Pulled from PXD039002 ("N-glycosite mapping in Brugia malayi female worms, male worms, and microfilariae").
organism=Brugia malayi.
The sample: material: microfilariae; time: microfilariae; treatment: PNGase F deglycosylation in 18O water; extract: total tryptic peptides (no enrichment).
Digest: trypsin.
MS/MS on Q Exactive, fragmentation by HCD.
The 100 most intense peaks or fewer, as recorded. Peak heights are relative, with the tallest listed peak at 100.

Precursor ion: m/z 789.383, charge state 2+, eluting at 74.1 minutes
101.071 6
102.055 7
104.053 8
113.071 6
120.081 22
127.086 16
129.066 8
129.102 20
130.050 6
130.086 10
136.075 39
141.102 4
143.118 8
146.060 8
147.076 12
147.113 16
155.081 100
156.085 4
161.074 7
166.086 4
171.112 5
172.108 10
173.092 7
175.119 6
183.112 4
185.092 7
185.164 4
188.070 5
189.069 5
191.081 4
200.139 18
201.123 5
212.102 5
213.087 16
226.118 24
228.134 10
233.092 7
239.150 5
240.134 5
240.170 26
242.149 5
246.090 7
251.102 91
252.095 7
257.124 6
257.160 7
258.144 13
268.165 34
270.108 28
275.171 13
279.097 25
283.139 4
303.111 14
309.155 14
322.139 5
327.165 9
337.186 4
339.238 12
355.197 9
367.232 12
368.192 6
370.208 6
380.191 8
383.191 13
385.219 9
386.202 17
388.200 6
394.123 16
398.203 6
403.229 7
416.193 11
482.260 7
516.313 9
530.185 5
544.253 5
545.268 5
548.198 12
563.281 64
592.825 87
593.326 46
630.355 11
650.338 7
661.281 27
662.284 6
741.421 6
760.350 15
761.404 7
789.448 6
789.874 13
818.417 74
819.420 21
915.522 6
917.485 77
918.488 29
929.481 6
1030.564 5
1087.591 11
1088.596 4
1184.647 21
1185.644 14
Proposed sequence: DYDPGIVGMNLQQK [secure]
Mods: none
Chemical formula: C68H108N18O23S
Theoretical neutral mass: 1576.7555 Da
Backbone bonds with an ion: 11 of 13
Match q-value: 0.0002
Observed mass: 1576.751 Da
Order taken from the database: D1-Y2, G8-M9
Ion assignments: 147.113: y1, 275.171: y2, 403.229: y3, 516.313: y4, 630.355: y5, 818.417: y7, 917.485: y8, 1030.564: y9, 1087.591: y10, 1184.647: y11, 592.825: y11++, 650.338: y12++, 279.097: b2, 394.123: b3, 548.198: b5, 661.281: b6, 760.350: b7, 129.102: y1-H2O, 130.086: y1-NH3, 257.160: y2-H2O, 258.144: y2-NH3, 385.219: y3-H2O, 386.202: y3-NH3, 530.185: b5-H2O, 251.102: a2, 127.086: int PG-CO, 143.118: int GI-CO, 155.081: int PG, 161.074: int GM-CO, 171.112: int GI, 185.092: int DP-CO, 189.069: int GM, 200.139: int NL-CO, 213.087: int DP, 228.134: int NL, 242.149: int LQ, 246.090: int MN, 257.124: int QQ, 268.165: int PGI, 270.108: int DPG, 303.111: int GMN, 367.232: int PGIV, 370.208: int LQQ, 383.191: int DPGI, 416.193: int GMNL, 101.071: imm(Q), 104.053: imm(M), 136.075: imm(Y), 156.085: int PG isotope, 593.326: y11++ isotope, 662.284: b6 isotope, 819.420: y7 isotope, 918.488: y8 isotope, 1088.596: y10 isotope, 1185.644: y11 isotope